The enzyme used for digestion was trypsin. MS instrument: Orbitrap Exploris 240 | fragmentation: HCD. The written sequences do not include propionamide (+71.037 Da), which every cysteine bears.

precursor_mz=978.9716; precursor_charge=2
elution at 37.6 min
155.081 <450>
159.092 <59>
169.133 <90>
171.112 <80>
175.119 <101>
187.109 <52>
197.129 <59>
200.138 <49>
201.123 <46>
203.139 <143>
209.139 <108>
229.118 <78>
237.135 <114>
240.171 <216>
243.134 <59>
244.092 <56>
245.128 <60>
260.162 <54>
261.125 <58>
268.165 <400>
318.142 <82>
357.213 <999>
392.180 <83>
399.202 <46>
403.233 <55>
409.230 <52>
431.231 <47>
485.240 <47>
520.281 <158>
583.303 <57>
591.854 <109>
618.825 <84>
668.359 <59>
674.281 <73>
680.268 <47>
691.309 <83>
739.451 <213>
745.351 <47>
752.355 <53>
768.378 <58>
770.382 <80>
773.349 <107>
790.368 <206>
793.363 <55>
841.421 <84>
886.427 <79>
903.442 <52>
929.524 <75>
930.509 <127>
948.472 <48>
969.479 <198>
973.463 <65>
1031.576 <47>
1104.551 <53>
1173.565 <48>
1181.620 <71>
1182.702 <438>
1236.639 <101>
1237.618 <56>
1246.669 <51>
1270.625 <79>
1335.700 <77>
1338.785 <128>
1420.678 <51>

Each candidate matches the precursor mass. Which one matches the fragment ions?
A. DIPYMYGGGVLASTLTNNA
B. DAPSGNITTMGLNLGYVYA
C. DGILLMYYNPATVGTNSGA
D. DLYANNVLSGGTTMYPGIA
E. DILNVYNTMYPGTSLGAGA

The answer is D. Counting the matched b and y ions gives 2 for A, 0 for B, 1 for C, 11 for D and 1 for E.

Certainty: 0.99
Fragment annotation: 201.123 is a2; 203.139 is y2; 229.118 is b2; 260.162 is y3; 268.165 is PGI internal; 318.142 is YPG internal; 357.213 is y4; 392.180 is b3; 431.231 is YPGI internal; 520.281 is y5; 674.281 is b6-NH3; 691.309 is b6; 752.355 is y7; 773.349 is b7-NH3; 790.368 is b7; 886.427 is b8-NH3; 903.442 is b8; 973.463 is b9-NH3; 1104.551 is b11